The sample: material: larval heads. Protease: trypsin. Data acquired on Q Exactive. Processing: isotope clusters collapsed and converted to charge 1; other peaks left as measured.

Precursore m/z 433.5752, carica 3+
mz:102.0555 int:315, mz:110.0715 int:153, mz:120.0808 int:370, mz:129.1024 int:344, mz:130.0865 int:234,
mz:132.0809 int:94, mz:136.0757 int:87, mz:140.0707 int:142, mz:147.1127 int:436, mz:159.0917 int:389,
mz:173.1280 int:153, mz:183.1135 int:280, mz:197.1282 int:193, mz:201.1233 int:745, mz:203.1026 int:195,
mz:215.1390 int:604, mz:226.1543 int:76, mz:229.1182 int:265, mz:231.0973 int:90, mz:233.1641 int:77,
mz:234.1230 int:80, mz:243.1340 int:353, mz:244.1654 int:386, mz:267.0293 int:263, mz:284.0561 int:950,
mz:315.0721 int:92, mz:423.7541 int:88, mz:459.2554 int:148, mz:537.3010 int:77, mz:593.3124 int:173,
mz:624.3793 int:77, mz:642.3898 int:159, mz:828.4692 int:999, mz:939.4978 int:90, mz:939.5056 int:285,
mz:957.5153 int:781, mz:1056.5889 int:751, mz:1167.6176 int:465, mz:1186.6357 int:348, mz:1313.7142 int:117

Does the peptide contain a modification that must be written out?
None to report.

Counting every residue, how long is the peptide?
10 residues in total.

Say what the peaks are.
102.0555 [immonium E]; 129.1024 [y1-H2O]; 130.0865 [y1-NH3]; 147.1127 [y1]; 159.0917 [immonium W]; 201.1233 [internal-EV-CO]; 215.1390 [a2]; 226.1543 [y2-H2O]; 229.1182 [internal-EV]; 243.1340 [b2]; 244.1654 [y2]; 593.3124 [y9 2+]; 624.3793 [y5-H2O]; 642.3898 [y5]; 828.4692 [y6]; 939.5056 [y7-H2O]; 957.5153 [y7]; 1056.5889 [y8]; 1167.6176 [y9-H2O]

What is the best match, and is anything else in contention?
1. LEVEWERLPK (prob. 99%)

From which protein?
Vitellogenin 6 precursor (vtg6, A0A8M1NG90), residues 1272 to 1281 (other genes whose proteins hold it: 2).

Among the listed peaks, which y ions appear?
y1, y2, y5, y6, y7, y8 and y9.